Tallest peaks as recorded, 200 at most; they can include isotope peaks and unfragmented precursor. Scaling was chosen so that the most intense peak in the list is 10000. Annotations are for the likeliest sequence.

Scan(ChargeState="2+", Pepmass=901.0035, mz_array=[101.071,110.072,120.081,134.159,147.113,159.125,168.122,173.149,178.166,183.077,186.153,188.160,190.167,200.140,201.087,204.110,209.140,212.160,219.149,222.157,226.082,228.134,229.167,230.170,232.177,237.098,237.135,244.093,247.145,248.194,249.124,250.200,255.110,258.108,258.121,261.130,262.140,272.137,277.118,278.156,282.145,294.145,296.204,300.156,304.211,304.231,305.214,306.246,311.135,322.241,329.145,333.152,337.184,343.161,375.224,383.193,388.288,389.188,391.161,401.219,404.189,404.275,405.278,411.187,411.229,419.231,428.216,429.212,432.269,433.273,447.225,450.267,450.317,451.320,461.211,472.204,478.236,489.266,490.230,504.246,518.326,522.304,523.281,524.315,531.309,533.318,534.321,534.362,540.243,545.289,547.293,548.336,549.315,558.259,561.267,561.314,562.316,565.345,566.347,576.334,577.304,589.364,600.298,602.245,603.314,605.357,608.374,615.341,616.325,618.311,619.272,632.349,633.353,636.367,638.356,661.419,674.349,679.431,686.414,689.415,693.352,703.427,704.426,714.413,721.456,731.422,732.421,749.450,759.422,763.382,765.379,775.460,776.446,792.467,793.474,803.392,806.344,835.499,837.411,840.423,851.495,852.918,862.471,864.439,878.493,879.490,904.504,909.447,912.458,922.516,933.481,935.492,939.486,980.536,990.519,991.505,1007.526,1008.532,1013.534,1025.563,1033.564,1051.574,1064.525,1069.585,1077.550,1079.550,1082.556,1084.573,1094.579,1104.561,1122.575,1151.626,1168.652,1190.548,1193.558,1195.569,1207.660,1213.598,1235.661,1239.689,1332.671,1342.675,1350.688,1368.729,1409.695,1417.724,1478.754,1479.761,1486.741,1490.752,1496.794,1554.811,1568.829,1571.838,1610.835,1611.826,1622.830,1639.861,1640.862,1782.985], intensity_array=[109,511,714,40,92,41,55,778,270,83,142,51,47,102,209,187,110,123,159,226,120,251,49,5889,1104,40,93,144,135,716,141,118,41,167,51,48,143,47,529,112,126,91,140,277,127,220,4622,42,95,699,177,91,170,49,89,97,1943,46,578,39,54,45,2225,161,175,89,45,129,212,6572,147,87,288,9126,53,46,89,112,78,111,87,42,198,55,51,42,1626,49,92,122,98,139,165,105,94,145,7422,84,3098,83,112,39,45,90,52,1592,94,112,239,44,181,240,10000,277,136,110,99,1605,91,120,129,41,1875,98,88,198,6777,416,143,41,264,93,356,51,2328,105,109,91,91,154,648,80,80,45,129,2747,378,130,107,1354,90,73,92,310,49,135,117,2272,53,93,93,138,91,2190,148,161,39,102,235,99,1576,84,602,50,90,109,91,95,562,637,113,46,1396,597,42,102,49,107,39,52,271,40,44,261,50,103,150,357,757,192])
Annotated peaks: 101.07 (Imm-Q); 120.08 (Imm-F); 134.16 (reporter ion); 183.08 (internal EA-H2O); 200.14 (internal NL-CO); 201.09 (internal EA); 219.15 (internal VF-CO); 226.08 (internal EN-H2O); 228.13 (internal NL); 244.09 (internal EN); 247.15 (internal VF); 249.12 (internal FE-CO); 277.12 (internal FE); 282.15 (internal EAV-H2O); 300.16 (internal EAV); 305.21 (whole tag); 343.16 (internal NLD); 391.16 (internal FEN); 405.28 (a1); 433.27 (b1); 447.23 (internal EAVF); 451.32 (y1); 472.20 (internal ENLD); 490.23 (internal VFEN); 504.25 (internal FENL); 534.32 (a2); 545.29 (b2-NH3); 548.34 (y2-H2O); 549.32 (y2-NH3); 562.32 (b2); 566.35 (y2); 605.36 (a3); 615.34 (b3-H2O); 616.33 (b3-NH3); 633.35 (b3); 661.42 (y3-H2O); 679.43 (y3); 704.43 (a4); 714.41 (b4-H2O); 732.42 (b4); 775.46 (y4-H2O); 776.45 (y4-NH3); 793.47 (y4); 851.50 (a5); 862.47 (b5-NH3); 879.49 (b5); 904.50 (y5-H2O); 922.52 (y5); 980.54 (a6); 990.52 (b6-H2O); 991.51 (b6-NH3); 1008.53 (b6); 1051.57 (y6-H2O); 1069.59 (y6); 1094.58 (a7); 1104.56 (b7-H2O); 1122.58 (b7); 1151.63 (y7-NH3); 1168.65 (y7); 1207.66 (a8); 1235.66 (b8); 1239.69 (y8); 1332.67 (b9-H2O); 1350.69 (b9); 1368.73 (y9)
Assignment: (tmtpro)-QEAVFENLDK(tmtpro) [very strong, 99%]
Elemental formula: C68[13C]14H131N15[15N]4O25; Error: +0.5 ppm; Matched intensity: 75%; Bonds covered: 9 of 9; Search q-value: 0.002; Organism: Homo sapiens; Observed mass: 1799.992 Da; Order not fixed by the main ion series: none

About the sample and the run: In terms of species, the sample is from Homo sapiens. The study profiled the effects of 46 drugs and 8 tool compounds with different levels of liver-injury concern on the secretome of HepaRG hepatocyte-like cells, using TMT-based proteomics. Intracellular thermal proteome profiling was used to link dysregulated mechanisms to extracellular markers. Secretome or cell samples prepared by SP3 with trypsin/LysC digestion, TMT or TMTpro labelling, and high-pH reversed-phase fractionation. Nano-LC C18 (50 cm) separation, data-dependent HCD on Q Exactive or Orbitrap Fusion Lumos. Protease used: trypsin.